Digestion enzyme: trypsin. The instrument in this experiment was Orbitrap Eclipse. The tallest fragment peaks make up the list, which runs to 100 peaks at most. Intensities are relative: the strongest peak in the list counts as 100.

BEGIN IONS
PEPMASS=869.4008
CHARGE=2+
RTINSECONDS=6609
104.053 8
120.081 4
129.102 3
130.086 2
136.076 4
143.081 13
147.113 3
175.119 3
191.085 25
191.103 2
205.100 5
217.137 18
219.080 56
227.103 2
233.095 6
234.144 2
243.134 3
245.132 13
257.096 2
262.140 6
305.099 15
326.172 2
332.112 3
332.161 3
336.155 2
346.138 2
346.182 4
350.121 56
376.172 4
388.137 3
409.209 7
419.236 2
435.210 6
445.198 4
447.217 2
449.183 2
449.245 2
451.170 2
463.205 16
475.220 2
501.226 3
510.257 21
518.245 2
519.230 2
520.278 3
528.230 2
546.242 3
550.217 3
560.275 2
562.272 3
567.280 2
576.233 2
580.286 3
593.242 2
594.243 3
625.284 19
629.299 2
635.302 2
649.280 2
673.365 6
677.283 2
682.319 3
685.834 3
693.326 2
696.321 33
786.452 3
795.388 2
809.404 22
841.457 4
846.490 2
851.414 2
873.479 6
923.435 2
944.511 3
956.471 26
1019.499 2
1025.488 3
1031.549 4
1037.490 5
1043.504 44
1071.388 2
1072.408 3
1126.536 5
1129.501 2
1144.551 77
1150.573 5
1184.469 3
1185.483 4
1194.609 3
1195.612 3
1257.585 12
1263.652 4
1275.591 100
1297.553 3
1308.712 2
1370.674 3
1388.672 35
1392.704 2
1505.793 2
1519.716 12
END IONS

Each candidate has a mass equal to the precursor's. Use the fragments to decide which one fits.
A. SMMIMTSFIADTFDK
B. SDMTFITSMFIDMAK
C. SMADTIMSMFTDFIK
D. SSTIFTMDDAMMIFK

Answer: A
A count of matched b and y ions gives 17 for A, 2 for B, 4 for C and 1 for D.

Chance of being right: 0.99
Peaks accounted for: 104.053 imm. M | 120.081 imm. F | 129.102 y1-H2O | 130.086 y1-NH3 | 147.113 y1 | 191.085 a2 | 205.100 MT-CO internal | 217.137 MI-CO internal | 219.080 b2 | 233.095 MT internal | 245.132 MI internal | 262.140 y2 | 332.112 b3-H2O | 336.155 TSF internal | 346.182 IMT internal | 350.121 b3 | 376.172 MMI internal | 409.209 y3 | 435.210 a4 | 445.198 b4-H2O | 463.205 b4 | 510.257 y4 | 576.233 b5-H2O | 594.243 b5 | 625.284 y5 | 629.299 y11-H2O++ | 677.283 b6-H2O | 685.834 y12-H2O++ | 696.321 y6 | 809.404 y7 | 956.471 y8 | 1025.488 y9-H2O | 1043.504 y9 | 1126.536 y10-H2O | 1144.551 y10 | 1257.585 y11-H2O | 1275.591 y11 | 1370.674 y12-H2O | 1388.672 y12 | 1519.716 y13